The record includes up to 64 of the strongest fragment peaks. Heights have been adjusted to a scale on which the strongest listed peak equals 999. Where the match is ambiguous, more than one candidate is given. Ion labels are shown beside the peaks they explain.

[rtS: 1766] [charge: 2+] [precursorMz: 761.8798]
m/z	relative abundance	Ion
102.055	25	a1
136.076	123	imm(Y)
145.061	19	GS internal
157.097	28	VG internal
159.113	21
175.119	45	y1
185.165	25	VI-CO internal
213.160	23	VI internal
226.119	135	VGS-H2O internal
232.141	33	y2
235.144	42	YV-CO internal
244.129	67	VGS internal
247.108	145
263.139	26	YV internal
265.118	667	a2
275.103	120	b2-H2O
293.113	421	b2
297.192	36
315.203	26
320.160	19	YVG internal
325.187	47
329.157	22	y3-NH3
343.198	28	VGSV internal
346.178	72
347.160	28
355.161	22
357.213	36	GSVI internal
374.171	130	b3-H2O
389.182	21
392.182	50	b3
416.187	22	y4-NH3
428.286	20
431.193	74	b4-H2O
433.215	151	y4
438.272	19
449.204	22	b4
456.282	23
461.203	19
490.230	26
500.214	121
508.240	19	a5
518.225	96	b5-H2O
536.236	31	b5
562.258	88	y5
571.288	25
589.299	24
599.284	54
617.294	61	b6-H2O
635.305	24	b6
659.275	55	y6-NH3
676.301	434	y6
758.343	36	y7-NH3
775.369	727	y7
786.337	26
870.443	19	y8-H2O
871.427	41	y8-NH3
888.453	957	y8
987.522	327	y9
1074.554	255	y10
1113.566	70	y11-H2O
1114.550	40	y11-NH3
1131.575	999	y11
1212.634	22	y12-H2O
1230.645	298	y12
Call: EYVGSVIVNESNGR - 99%
Modifications: none
Formula: C64H103N19O24
Precursor error: +1.8 ppm
Bonds covered: 11 of 13
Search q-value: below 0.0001
Precursor neutral mass: 1521.745 Da
Order taken from the database: E1-Y2, S11-N12

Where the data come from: Digested with trypsin. Fragmented using HCD.